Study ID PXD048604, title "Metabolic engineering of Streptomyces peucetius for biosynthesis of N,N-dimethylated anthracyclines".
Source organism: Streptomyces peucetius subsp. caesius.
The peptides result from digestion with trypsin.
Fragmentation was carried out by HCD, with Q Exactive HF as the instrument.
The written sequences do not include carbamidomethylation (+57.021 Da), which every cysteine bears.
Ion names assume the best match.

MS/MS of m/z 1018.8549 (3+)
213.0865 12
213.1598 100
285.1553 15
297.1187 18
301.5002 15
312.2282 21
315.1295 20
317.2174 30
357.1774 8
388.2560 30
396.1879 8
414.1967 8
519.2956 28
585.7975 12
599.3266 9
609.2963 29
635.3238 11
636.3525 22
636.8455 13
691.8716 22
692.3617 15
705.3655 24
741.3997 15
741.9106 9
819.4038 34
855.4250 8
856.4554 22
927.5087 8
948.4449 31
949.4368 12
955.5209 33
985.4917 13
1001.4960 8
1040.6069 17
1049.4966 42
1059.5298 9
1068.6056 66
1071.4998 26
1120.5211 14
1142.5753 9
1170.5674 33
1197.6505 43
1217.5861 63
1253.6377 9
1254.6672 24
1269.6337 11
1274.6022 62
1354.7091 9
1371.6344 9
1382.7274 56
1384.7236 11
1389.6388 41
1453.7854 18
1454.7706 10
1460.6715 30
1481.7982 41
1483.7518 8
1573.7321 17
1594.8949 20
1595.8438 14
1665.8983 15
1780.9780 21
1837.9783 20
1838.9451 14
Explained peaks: [(317.2174, "y(3)"), (388.2560, "y(4)"), (519.2956, "y(5)"), (705.3655, "y(7)"), (819.4038, "y(8)"), (948.4449, "y(9)"), (1049.4966, "y(10)"), (1120.5211, "y(11)"), (1217.5861, "y(12)"), (609.2963, "y(12)^2"), (1274.6022, "y(13)"), (1389.6388, "y(14)"), (1460.6715, "y(15)"), (213.1598, "b(2)"), (312.2282, "b(3)"), (856.4554, "b(8)"), (955.5209, "b(9)"), (1068.6056, "b(10)"), (1197.6505, "b(11)"), (599.3266, "b(11)^2"), (1254.6672, "b(12)"), (1382.7274, "b(13)"), (691.8716, "b(13)^2"), (1481.7982, "b(14)"), (741.3997, "b(14)^2"), (1594.8949, "b(15)"), (1665.8983, "b(16)"), (1837.9783, "b(18)"), (1371.6344, "y(14)-18"), (1040.6069, "a(10)"), (285.1553, "internal GQV"), (297.1187, "internal EGQ-18"), (315.1295, "internal EGQ"), (357.1774, "internal LADG"), (414.1967, "internal EGQV")]
Ranking:
* VIVSEGDRVIEGQVLADGPATENGEMALGK (prob. 99%)
PTMs: none | Elemental formula: C129H216N36O47S | Calculated monoisotopic mass: 3053.5339 Da | Mass error: +2.9 ppm | Intensity explained: 73% | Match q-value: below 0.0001 | Source protein: DNA-directed RNA polymerase subunit beta (rpoB, A0ABY6IC83) | Location: 674-703 | Organism: Streptomyces peucetius | Order not fixed by the main ion series: V1-I2, S4-R8, G24-E25, L28-K30